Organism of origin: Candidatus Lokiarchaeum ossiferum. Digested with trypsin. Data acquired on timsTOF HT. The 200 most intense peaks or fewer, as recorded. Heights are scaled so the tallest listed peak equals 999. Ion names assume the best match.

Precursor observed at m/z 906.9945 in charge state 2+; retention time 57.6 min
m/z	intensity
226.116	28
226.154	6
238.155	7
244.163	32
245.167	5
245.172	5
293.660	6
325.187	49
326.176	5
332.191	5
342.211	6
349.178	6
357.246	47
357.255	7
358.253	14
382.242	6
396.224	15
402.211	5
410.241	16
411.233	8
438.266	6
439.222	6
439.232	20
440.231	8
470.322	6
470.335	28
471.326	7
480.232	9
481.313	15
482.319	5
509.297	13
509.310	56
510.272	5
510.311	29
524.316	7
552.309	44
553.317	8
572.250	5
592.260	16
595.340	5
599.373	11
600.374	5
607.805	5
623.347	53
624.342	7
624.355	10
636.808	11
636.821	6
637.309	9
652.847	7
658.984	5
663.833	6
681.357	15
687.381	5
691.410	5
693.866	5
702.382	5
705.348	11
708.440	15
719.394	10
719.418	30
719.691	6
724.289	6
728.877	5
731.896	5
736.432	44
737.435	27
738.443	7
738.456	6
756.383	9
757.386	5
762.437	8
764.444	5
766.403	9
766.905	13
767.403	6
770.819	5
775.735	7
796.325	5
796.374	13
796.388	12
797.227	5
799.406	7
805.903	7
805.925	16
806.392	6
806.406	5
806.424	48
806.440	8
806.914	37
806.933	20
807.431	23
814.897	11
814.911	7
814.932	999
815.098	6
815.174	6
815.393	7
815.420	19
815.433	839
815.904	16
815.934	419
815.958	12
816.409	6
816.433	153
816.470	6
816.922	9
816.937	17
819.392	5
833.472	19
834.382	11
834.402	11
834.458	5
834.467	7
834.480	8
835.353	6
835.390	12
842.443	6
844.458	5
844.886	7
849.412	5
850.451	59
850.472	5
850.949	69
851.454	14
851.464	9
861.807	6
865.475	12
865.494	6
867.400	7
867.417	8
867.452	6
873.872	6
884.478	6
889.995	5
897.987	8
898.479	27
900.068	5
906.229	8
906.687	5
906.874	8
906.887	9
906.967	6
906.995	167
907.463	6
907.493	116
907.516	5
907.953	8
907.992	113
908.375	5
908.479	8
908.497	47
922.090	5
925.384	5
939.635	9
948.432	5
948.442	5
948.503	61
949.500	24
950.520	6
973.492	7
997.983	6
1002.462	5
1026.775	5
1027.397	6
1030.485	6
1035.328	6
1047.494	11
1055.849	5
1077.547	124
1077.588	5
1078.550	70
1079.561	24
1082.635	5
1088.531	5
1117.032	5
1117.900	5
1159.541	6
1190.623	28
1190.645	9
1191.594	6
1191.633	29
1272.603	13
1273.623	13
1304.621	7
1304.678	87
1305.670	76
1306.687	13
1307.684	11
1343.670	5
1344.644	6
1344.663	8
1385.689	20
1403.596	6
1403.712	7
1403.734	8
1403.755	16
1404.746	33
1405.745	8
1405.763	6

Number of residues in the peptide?
16 amino acid residues.

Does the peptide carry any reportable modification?
No modifications to list.

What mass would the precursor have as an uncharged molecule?
1811.974 Da. Working: subtract the proton mass 1.00728 from the m/z, then multiply by 2.

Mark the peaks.
m/z 244.16: y2 +PK
m/z 357.25: y3 +L
m/z 470.34: y4 +I
m/z 599.37: y5 +E
m/z 762.44: y6 +Y
m/z 833.47: y7 +A
m/z 948.50: y8 +D
m/z 1077.55: y9 +E
m/z 1190.62: y10 +I
m/z 1304.68: y11 +N
m/z 652.85: y11++
m/z 1403.76: y12 +V
m/z 702.38: y12++
m/z 766.40: y13++ +Q
m/z 814.93: y14++ +P
m/z 850.45: y15++ +A
m/z 410.24: b4
m/z 509.31: b5 +V
m/z 623.35: b6 +N
m/z 736.43: b7 +I
m/z 865.48: b8 +E
m/z 1343.67: b12
m/z 226.15: y2-H2O
m/z 693.87: y12-NH3++
m/z 805.93: y14-H2O++
m/z 806.42: y14-NH3++
m/z 719.42: b7-NH3
m/z 382.24: a4
m/z 481.31: a5
m/z 708.44: a7
m/z 897.99: prec-H2O++
m/z 898.48: prec-NH3++
m/z 907.00: prec++
m/z 325.19: int. PQV
m/z 396.22: int. APQV
m/z 439.23: int. PQVN
m/z 681.36: int. PQVNIE
m/z 245.17: y2 iso1
m/z 358.25: y3 iso1
m/z 440.23: int. PQVN iso1
m/z 482.32: a5 iso1
m/z 510.31: b5 iso1
m/z 600.37: y5 iso1
m/z 624.36: b6 iso1
m/z 737.44: b7 iso1
m/z 738.44: b7 iso2
m/z 766.91: y13++ iso1
m/z 767.40: y13++ iso2
m/z 850.95: y15++ iso1
m/z 851.45: y15++ iso2
m/z 907.49: prec++ iso1
m/z 907.99: prec++ iso2
m/z 908.50: prec++ iso3
m/z 949.50: y8 iso1
m/z 1078.55: y9 iso1
m/z 1079.56: y9 iso2
m/z 1191.63: y10 iso1
m/z 1305.67: y11 iso1
m/z 1344.66: b12 iso1

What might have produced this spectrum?
LAPQVNIEDAYEILPK
Confidence: near certain, 99%
Lower-ranked matches: none found

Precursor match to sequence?
The calculated m/z is 906.9907, so the error is +4.2 ppm.

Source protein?
Crotonobetainyl-CoA reductase (NEF87_003131, A0ABY6HW85), residues 58 to 73.

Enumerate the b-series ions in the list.
b4, b5, b6, b7, b8 and b12.

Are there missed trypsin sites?
No site was missed.